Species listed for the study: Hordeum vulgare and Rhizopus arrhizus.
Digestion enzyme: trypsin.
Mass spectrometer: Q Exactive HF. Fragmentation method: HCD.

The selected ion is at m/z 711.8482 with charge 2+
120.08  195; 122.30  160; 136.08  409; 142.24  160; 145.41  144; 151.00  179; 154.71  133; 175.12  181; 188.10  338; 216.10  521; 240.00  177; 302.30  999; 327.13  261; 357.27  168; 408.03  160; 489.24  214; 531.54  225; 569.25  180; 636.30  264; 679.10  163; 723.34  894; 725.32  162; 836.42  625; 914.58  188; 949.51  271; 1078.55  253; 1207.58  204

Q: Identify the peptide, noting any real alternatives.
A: NTEELLSFANER, probability 0.99

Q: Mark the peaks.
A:
  723.34 y6
  836.42 y7
  216.10 b2
  188.10 a2
  949.51 y8
  636.30 y5
  327.13 b3-H2O
  1078.55 y9
  489.24 y4
  1207.58 y10
  120.08 imm. F
  175.12 y1
  569.25 b5-H2O